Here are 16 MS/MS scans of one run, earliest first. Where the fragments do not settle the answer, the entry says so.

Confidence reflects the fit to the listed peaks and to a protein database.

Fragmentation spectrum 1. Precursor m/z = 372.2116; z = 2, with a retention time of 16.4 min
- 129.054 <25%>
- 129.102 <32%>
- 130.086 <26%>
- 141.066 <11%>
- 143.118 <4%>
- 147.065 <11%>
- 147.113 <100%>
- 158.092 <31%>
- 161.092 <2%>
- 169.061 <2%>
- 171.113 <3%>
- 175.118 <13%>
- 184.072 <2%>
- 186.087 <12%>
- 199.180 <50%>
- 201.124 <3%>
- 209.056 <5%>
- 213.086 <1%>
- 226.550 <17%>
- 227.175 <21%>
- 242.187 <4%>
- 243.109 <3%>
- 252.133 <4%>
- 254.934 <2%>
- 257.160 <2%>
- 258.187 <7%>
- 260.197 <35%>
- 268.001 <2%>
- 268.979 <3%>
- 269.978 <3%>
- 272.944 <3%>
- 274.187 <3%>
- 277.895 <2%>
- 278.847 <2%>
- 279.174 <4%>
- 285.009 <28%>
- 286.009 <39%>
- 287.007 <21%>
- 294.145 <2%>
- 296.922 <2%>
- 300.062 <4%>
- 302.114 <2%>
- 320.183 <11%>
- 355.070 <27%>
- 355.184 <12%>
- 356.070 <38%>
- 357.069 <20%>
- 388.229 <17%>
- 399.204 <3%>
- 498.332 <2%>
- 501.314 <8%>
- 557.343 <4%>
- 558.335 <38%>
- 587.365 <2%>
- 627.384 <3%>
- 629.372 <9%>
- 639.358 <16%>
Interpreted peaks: 158.092 (a_2), 169.061 (b_2-17), 175.118 (y_1), 186.087 (b_2), 243.109 (b_3), 257.160 (y_2-17), 274.187 (y_2), 388.229 (y_3), 501.314 (y_4), 558.335 (y_5), 629.372 (y_6)
Top hit: NAGINVR
Certainty: confident
Could also be: none

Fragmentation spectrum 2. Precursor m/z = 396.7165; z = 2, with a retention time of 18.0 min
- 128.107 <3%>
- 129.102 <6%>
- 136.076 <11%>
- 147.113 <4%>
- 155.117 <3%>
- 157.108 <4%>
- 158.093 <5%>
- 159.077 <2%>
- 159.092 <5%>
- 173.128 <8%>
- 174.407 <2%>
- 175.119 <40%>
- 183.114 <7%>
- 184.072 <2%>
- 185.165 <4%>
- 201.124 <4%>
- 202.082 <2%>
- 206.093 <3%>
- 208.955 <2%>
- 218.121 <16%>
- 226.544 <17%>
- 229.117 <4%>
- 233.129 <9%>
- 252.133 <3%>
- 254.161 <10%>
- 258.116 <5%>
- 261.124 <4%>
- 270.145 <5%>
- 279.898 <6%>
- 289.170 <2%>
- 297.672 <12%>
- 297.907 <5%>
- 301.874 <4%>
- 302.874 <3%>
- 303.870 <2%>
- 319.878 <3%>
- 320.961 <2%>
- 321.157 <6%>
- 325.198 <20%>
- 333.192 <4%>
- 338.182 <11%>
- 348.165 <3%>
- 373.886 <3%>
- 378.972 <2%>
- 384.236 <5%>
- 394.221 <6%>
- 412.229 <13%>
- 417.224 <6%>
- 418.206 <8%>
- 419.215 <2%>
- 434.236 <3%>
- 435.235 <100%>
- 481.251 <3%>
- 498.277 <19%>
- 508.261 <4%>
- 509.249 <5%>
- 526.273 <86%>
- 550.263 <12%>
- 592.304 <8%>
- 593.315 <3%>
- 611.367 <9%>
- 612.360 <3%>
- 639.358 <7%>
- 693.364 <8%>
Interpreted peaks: 129.102 (y_1-18), 147.113 (y_1), 159.092 (imm W), 173.128 (a_2), 183.114 (b_2-18), 201.124 (b_2), 270.145 (b_3-18), 333.192 (y_2), 338.182 (y_6-18^2), 434.236 (y_3), 592.304 (y_5), 693.364 (y_6)
Top hit: VTSATWK
Certainty: probable
Could also be: none
Further peaks fit a co-eluting peptide: RPASNIDPYR [z=3] - 175.119 (y_1), 254.161 (b_2), 325.198 (b_3), 412.229 (b_4), 435.235 (y_3), 526.273 (b_5), 550.263 (y_4), 639.358 (b_6)

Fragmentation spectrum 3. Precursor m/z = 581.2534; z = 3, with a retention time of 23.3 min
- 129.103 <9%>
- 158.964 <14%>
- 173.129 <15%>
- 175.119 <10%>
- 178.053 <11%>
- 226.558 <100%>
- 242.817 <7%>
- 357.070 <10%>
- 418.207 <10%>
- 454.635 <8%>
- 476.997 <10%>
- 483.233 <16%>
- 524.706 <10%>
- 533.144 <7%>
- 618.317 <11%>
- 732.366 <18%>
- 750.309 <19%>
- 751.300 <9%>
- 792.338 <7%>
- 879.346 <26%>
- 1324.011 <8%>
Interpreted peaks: 175.119 (y_1), 418.207 (y_3), 618.317 (y_5), 732.366 (y_6), 750.309 (b_6), 879.346 (b_7)
Top hit: REYEGDEMNSINER
Certainty: probable
Could also be: none

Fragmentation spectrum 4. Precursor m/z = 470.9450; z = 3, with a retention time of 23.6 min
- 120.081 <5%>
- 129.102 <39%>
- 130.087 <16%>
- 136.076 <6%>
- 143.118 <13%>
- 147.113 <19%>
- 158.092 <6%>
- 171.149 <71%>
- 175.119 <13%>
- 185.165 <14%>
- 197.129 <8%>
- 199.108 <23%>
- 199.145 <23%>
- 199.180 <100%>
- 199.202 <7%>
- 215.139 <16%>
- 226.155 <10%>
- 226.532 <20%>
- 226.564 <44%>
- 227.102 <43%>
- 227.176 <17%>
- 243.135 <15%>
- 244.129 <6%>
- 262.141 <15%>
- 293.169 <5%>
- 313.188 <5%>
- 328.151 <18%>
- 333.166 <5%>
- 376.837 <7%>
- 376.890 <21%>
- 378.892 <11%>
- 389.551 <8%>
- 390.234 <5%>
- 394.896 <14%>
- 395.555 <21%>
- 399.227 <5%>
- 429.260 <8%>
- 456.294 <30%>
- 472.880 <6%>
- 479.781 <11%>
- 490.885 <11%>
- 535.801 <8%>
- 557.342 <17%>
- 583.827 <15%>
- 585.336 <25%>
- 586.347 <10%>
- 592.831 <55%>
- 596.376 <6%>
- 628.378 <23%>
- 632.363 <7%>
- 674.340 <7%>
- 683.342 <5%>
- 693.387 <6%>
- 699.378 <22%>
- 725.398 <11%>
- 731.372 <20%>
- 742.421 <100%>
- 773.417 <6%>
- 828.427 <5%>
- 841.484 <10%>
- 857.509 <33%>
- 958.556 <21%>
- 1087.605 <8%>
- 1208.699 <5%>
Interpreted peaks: 129.102 (y_1-18), 130.087 (y_1-17), 147.113 (y_1), 199.180 (a_2), 227.176 (b_2), 244.129 (y_2-18), 262.141 (y_2), 328.151 (internal PET), 390.234 (y_3), 395.555 (y_10^3), 429.260 (y_7^2), 479.781 (y_8^2), 583.827 (y_10-18^2), 592.831 (y_10^2), 596.376 (internal PKELK), 632.363 (y_5), 857.509 (y_7), 958.556 (y_8), 1087.605 (y_9)
Top hit: LIPETPKELKDK
Certainty: confident
Could also be: none
Further peaks fit a co-eluting peptide: VVNATPLAR [z=2] - 175.119 (y_1), 199.145 (b_2), 313.188 (b_3), 456.294 (y_4), 557.342 (y_5), 628.378 (y_6), 742.421 (y_7)

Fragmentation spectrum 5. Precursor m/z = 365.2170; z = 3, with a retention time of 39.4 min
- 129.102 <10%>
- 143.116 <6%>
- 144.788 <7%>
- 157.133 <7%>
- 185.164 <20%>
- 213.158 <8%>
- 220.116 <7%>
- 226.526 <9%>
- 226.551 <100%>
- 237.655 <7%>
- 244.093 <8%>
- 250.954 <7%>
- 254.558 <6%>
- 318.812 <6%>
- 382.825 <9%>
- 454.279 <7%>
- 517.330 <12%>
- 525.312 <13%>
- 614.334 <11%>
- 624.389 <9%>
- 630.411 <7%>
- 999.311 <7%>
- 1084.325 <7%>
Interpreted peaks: 129.102 (y_1-18), 143.116 (a_2), 454.279 (y_4), 525.312 (y_5), 624.389 (y_6)
Top hit: LGDALVAGLHK
Certainty: probable
Could also be: none

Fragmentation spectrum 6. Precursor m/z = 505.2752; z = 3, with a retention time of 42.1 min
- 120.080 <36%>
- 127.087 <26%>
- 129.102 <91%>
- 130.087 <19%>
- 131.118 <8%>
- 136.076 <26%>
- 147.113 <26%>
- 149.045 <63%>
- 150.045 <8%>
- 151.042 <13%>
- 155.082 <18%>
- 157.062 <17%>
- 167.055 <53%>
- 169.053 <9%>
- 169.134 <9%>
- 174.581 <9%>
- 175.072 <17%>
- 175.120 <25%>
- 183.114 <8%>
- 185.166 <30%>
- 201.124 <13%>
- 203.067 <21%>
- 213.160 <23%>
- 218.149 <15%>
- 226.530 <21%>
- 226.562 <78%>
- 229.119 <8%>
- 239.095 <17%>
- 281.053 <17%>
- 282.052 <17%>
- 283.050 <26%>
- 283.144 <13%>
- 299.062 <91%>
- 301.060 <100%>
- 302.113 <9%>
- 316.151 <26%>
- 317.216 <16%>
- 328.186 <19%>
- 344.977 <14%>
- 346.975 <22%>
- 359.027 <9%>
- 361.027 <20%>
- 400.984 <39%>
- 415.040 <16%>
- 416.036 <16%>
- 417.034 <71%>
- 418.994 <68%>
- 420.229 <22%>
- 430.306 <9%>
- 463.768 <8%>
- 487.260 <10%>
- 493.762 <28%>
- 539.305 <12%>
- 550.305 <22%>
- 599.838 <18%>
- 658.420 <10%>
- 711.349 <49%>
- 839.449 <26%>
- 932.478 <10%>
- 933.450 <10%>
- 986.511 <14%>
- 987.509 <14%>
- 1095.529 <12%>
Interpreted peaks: 120.080 (imm F), 175.072 (a_2), 175.120 (y_1), 203.067 (b_2), 316.151 (b_3), 420.229 (y_7^2), 493.762 (y_8^2), 539.305 (y_4), 550.305 (y_9^2), 599.838 (y_10^2), 711.349 (y_6), 839.449 (y_7), 986.511 (y_8), 987.509 (y_8 M+1)
Top hit: SDLVIFKGDLNHR
Certainty: confident
Could also be: none

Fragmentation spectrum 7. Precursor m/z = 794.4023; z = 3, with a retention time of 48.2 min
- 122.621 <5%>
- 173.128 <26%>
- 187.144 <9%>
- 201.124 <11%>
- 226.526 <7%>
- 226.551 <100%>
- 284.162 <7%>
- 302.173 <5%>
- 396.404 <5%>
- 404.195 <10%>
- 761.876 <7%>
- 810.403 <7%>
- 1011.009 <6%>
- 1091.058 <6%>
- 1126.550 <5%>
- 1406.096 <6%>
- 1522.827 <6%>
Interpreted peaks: 173.128 (a_2), 201.124 (b_2), 284.162 (b_3-18), 302.173 (b_3), 404.195 (y_3), 761.876 (y_14^2), 810.403 (y_15^2), 1091.058 (y_20^2)
Top hit: TVTIEAFPHSTSLQAASVHPC(+57.02)K
Certainty: possible
Could also be: none

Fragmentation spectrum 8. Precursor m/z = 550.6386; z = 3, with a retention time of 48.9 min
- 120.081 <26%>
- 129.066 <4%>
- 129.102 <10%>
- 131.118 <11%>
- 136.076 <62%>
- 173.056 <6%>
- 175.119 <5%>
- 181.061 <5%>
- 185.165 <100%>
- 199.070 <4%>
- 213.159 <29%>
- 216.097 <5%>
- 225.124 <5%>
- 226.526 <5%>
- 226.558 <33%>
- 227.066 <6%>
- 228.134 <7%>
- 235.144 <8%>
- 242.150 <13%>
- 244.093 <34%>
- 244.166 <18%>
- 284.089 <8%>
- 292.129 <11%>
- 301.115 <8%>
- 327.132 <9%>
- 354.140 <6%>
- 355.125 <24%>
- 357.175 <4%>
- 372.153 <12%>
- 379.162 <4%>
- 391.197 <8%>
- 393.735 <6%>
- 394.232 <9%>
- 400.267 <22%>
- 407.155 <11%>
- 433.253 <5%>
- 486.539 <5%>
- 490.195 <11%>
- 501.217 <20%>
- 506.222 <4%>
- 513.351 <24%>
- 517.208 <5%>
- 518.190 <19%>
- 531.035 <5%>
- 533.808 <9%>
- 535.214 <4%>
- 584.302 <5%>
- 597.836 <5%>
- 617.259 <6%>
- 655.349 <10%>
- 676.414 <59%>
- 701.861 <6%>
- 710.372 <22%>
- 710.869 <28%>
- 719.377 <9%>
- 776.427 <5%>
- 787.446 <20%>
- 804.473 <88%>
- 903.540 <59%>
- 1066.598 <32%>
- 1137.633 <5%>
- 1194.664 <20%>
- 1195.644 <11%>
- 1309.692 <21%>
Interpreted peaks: 129.066 (internal GA), 129.102 (y_1-18), 136.076 (imm Y), 173.056 (internal DG), 185.165 (a_2), 213.159 (b_2), 216.097 (internal QD-28), 228.134 (internal VQ), 242.150 (internal LQ), 244.093 (internal QD), 244.166 (y_2), 292.129 (internal QY), 301.115 (internal QDG), 357.175 (internal LQD), 372.153 (internal QDGA), 391.197 (internal YVQ), 400.267 (y_3), 407.155 (internal DGAY), 433.253 (internal YIR), 513.351 (y_4), 533.808 (y_8^2), 584.302 (b_6), 597.836 (y_10^2), 655.349 (y_11^2), 676.414 (y_5), 710.372 (y_12-18^2), 710.869 (y_12-17^2), 719.377 (y_12^2), 787.446 (y_6-17), 804.473 (y_6), 903.540 (y_7), 1066.598 (y_8), 1137.633 (y_9), 1194.664 (y_10), 1309.692 (y_11)
Top hit: VLQDGAYVQYIRPK
Certainty: confident
Could also be: none

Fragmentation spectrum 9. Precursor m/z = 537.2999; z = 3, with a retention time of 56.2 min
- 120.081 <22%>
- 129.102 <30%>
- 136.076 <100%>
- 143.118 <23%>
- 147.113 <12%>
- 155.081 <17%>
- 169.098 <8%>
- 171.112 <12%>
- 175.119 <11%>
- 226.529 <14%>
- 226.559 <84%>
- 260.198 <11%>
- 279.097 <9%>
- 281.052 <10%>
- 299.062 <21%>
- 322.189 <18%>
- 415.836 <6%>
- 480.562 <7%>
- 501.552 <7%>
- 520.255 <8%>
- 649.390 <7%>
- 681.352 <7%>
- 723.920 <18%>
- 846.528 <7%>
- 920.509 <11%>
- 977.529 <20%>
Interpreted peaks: 120.081 (imm F), 129.102 (y_1-18), 136.076 (imm Y), 147.113 (y_1), 260.198 (y_2), 279.097 (b_2), 723.920 (y_12^2), 846.528 (y_7)
Top hit: YDEIKDKLTPFLK
Certainty: likely
Could also be: YDEIKDKLTPFIK [unlikely]
The I/L forms fit the peaks equally well.

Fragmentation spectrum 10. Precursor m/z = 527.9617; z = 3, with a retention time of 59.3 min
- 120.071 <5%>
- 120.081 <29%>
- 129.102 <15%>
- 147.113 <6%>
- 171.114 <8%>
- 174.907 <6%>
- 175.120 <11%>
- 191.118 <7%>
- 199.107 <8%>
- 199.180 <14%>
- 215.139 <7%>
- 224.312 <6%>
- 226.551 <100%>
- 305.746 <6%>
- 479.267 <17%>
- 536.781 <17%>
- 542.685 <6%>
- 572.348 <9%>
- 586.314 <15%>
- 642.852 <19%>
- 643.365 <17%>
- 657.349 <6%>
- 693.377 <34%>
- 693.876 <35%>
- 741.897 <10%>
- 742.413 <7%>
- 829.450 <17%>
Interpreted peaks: 175.120 (y_1), 479.267 (y_10^2), 536.781 (y_11^2), 586.314 (y_12^2), 642.852 (y_13^2), 693.377 (y_14^2), 693.876 (y_14^2 M+1), 741.897 (y_15^2)
Top hit: VPTLVDAALEAGGGRR
Certainty: probable
Could also be: none

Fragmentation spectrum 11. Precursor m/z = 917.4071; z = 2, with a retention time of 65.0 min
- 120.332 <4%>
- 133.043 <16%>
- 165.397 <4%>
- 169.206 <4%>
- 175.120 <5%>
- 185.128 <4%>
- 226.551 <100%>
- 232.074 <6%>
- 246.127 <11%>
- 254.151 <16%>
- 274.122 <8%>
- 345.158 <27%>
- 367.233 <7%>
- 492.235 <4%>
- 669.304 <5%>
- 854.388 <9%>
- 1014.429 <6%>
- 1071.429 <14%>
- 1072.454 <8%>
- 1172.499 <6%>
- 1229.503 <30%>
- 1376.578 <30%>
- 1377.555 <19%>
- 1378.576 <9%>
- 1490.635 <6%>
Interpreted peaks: 133.043 (imm C(cam)), 175.120 (y_1), 185.128 (b_2), 345.158 (b_3), 669.304 (y_5), 854.388 (y_7), 1014.429 (y_8), 1071.429 (y_9), 1172.499 (y_10), 1229.503 (y_11), 1376.578 (y_12)
Top hit: IAC(+57.02)IFGTGC(+57.02)NAAYMER
Certainty: confident
Could also be: none

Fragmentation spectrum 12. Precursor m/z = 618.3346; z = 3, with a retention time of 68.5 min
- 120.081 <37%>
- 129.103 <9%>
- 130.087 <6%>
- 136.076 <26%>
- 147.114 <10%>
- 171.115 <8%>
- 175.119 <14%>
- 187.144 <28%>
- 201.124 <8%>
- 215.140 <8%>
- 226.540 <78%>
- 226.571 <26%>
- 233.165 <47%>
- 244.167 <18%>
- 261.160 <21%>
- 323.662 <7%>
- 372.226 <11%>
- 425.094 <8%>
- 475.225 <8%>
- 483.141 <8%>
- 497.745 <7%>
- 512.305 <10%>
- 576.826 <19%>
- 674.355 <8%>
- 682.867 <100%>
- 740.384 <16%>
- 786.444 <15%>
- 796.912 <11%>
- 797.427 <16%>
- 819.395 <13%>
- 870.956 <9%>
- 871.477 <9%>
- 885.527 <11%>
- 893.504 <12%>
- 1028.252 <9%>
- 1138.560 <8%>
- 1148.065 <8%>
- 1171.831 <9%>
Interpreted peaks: 120.081 (imm F), 175.119 (y_1), 187.144 (internal TL-28), 215.140 (internal TL), 233.165 (a_2), 261.160 (b_2), 372.226 (y_3-17), 512.305 (y_9^2), 576.826 (y_10^2), 674.355 (y_12-17^2), 682.867 (y_12^2), 740.384 (y_13^2), 796.912 (y_14^2), 893.504 (y_8-17)
Top hit: LFLDPDELPNRGPTLR
Certainty: probable
Could also be: none

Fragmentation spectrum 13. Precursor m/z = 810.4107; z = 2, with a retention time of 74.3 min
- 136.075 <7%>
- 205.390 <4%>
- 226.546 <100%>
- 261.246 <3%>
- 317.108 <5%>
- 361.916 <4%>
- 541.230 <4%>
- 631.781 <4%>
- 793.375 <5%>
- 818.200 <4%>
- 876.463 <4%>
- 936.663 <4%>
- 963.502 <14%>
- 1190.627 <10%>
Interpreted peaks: 317.108 (b_3), 541.230 (b_6-17), 876.463 (y_9), 963.502 (y_10), 1190.627 (y_13)
Top hit: SDNLGAVSGLAAQFGGR
Certainty: probable
Could also be: none

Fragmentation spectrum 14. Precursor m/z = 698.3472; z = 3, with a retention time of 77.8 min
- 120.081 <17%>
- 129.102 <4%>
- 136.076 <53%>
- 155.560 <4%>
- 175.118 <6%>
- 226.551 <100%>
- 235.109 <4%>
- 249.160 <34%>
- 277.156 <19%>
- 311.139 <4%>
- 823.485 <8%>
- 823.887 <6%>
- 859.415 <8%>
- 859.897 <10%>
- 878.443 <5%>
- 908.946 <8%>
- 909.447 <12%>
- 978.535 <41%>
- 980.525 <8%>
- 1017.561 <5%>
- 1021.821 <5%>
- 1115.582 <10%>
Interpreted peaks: 120.081 (imm F), 136.076 (imm Y), 175.118 (y_1), 249.160 (a_2), 277.156 (b_2), 823.887 (y_13^2), 859.415 (y_14^2), 908.946 (y_15^2), 909.447 (y_15^2 M+1), 978.535 (y_8), 1115.582 (y_9)
Top hit: YLVANEC(+57.02)QHPDLFFALR
Certainty: probable
Could also be: none

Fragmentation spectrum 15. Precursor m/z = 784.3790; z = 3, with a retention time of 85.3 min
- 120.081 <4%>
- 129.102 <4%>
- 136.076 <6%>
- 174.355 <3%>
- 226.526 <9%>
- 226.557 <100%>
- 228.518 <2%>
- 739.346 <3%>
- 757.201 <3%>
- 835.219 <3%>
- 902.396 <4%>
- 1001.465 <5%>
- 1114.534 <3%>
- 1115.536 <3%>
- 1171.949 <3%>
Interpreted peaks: 120.081 (imm F), 136.076 (imm Y), 739.346 (y_6), 902.396 (y_7), 1001.465 (y_8), 1114.534 (y_9), 1115.536 (y_9 M+1)
Top hit: YFAAQSLDNQVLVYSTDNFR
Certainty: possible
Could also be: none

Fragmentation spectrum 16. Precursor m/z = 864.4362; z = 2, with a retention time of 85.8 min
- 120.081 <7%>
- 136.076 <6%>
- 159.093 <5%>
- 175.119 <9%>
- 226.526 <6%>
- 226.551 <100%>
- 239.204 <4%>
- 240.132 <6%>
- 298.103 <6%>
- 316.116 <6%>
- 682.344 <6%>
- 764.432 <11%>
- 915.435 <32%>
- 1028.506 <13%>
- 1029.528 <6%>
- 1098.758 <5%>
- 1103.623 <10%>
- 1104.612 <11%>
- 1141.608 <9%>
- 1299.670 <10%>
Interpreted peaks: 159.093 (imm W), 175.119 (y_1), 298.103 (b_3-18), 316.116 (b_3), 682.344 (b_7-18), 915.435 (y_7), 1028.506 (y_8), 1141.608 (y_9), 1299.670 (y_11)
Top hit: EADLGTLLPEWEAQR
Certainty: probable
Could also be: none

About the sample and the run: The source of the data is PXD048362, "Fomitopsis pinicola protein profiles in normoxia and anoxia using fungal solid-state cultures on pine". Sampled organism(s): Fomitopsis pinicola. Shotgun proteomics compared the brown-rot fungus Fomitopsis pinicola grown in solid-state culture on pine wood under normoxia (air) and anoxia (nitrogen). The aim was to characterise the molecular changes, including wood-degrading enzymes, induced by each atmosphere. The proteins had been digested by trypsin. Measurements were performed with Orbitrap Exploris 480 as the instrument.